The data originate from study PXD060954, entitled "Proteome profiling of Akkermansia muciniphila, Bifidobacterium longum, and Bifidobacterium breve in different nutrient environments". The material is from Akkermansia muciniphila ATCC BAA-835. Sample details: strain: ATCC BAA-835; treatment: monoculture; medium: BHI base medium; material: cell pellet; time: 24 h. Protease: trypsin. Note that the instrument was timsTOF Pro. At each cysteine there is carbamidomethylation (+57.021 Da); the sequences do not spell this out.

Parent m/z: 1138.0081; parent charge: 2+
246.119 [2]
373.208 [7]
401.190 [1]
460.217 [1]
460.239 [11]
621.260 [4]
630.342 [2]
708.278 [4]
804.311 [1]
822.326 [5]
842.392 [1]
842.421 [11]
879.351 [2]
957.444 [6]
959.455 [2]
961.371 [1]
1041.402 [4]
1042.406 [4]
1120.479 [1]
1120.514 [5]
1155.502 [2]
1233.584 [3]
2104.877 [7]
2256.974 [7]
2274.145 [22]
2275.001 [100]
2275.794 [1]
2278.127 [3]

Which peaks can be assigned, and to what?
373.208 -> y_3+ +PEK, 460.239 -> y_4+ +S, 630.342 -> y_6+ +GI, 842.421 -> y_8+ +PD, 957.444 -> y_9+ +D, 1120.514 -> y_10+ +Y, 1233.584 -> y_11+ +I, 2104.877 -> y_19+, 621.260 -> b_6+, 708.278 -> b_7+ +S, 822.326 -> b_8+ +N, 879.351 -> b_9+ +G, 1042.406 -> b_10+ +Y, 1155.502 -> b_11+ +I, 401.190 -> b_4-H2O+, 804.311 -> b_8-H2O+, 2275.001 -> precursor+

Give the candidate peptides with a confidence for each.
#1 AVTM[Oxidation]SDSNGYIYDPDGISPEK [0.99]

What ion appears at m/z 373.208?
You are looking at y_3+ at m/z 373.208, which corresponds to the last 3 residues (PEK), charge 1+.

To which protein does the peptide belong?
Glutamate dehydrogenase (Amuc_2051, B2UP90), residues 257 to 277.

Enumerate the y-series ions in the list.
y3, y4, y6, y8, y9, y10, y11 and y19.

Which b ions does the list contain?
b6, b7, b8, b9, b10 and b11.